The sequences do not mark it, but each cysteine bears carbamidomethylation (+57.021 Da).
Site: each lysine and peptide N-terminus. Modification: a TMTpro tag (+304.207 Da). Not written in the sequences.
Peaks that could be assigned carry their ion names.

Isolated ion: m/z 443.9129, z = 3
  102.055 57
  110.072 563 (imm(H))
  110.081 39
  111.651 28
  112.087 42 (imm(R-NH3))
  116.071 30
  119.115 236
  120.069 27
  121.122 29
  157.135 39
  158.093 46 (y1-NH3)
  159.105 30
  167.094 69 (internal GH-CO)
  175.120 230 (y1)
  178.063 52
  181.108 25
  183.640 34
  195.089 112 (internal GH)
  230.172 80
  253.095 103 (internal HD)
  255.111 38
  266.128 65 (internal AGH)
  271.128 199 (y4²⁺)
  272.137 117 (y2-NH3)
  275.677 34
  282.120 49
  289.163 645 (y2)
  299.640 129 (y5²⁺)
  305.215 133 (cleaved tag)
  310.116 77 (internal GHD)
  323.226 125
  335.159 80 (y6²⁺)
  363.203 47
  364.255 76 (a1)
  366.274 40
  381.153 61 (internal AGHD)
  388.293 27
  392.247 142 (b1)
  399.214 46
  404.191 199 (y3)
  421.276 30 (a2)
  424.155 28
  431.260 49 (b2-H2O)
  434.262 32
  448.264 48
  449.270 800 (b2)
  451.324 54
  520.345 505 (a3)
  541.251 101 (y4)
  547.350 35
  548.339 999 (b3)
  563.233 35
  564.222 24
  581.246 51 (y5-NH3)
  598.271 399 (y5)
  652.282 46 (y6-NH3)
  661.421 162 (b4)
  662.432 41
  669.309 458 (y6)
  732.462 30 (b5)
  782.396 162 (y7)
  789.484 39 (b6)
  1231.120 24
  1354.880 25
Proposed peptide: SGVLAGHDNR (confidence 99%)
Formula: C49[13C]7H93N17[15N]2O18; Theoretical neutral mass: 1328.7122 Da; Precursor mass error: +3.5 ppm; Share of listed intensity explained: 83%; Backbone bonds with an ion: 9 of 9; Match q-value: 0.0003; Observed mass: 1328.717 Da; Residues whose order the peaks leave open: none

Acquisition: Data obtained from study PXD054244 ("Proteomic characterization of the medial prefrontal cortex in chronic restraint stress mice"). Species of origin: Mus musculus. Experimental condition: material: medial prefrontal cortex. Protease for the digest: trypsin. Instrument | Orbitrap Fusion Lumos.